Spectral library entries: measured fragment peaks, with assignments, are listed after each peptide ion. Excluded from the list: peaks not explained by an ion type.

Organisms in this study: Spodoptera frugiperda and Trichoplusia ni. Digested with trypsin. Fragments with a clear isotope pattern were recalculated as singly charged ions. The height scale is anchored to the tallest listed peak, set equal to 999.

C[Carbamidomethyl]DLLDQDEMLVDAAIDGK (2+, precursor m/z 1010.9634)
(204.13 148) "y2+"
(276.07 999) "b2+"
(319.16 93) "y3+"
(361.15 113) "a3+"
(389.15 767) "b3+"
(503.28 84) "y5+"
(574.32 153) "y6+"
(689.34 315) "y7+"
(788.42 271) "y8+"
(901.50 139) "y9+"
(1276.61 152) "y12+"
Reliability: very high, 99%

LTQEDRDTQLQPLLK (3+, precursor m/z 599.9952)
(129.10 136) "y1-H2O+"
(130.09 37) "y1-NH3+"
(147.11 79) "y1+"
(183.15 47) "PL-CO internal"
(187.14 243) "y3++"
(211.15 62) "PL internal"
(215.14 167) "b2+"
(242.15 60) "QL internal"
(260.20 184) "y2+"
(470.34 271) "y4+"
(663.87 54) "y11++"
(711.47 72) "y6+"
(783.91 87) "y13-NH3++"
(1087.52 140) "b9+"
(1455.79 356) "y12+"
(1583.84 999) "y13+"
(1684.89 736) "y14+"
Reliability: very high, 99%